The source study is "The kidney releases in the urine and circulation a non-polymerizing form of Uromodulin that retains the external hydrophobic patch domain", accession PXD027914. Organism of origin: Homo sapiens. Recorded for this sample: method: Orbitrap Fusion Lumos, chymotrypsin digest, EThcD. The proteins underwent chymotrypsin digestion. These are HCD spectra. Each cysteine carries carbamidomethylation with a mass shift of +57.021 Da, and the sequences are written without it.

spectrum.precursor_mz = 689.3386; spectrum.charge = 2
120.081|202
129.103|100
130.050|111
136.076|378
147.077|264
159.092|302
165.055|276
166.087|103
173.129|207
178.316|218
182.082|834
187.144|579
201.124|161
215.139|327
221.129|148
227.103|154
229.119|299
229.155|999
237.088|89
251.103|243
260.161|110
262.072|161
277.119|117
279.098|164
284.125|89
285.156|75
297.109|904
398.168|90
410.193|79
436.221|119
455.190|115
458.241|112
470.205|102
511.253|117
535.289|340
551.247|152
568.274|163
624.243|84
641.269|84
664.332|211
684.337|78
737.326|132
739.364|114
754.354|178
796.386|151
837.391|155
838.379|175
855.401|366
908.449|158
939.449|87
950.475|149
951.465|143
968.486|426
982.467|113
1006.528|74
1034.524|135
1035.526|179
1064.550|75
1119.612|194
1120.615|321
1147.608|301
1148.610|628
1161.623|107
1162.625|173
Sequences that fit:
1. TLWGPEGNILDY 0.99
Modifications: none
Precursor error: +1.0 ppm
Intensity explained: 41%
Protein: Alpha-N-acetylglucosaminidase (NAGLU, P54802)
Location: 647-658
Species: Homo sapiens
Order not shown by the fragments: T1-L2, W3-G4, P5-E6, G7-N8
Peak annotations:
120.081|202 unknown
129.103|100 unknown
130.050|111 unknown
136.076|378 imm. Y
147.077|264 unknown
159.092|302 imm. W
165.055|276 unknown
166.087|103 unknown
173.129|207 unknown
178.316|218 unknown
182.082|834 y1
187.144|579 a2
201.124|161 unknown
215.139|327 b2
221.129|148 unknown
227.103|154 unknown
229.119|299 unknown
229.155|999 unknown
237.088|89 unknown
251.103|243 unknown
260.161|110 unknown
262.072|161 unknown
277.119|117 unknown
279.098|164 y2-H2O
284.125|89 internal-GPE
285.156|75 internal-GNI
297.109|904 y2
398.168|90 internal-PEGN
410.193|79 y3
436.221|119 unknown
455.190|115 unknown
458.241|112 b4
470.205|102 internal-WGPE
511.253|117 internal-PEGNI
535.289|340 unknown
551.247|152 unknown
568.274|163 unknown
624.243|84 unknown
641.269|84 unknown
664.332|211 unknown
684.337|78 b6
737.326|132 unknown
739.364|114 unknown
754.354|178 unknown
796.386|151 unknown
837.391|155 b8-H2O
838.379|175 b8-NH3
855.401|366 b8
908.449|158 unknown
939.449|87 unknown
950.475|149 b9-H2O
951.465|143 b9-NH3
968.486|426 b9
982.467|113 unknown
1006.528|74 unknown
1034.524|135 unknown
1035.526|179 unknown
1064.550|75 b10-NH3
1119.612|194 unknown
1120.615|321 unknown
1147.608|301 unknown
1148.610|628 unknown
1161.623|107 unknown
1162.625|173 unknown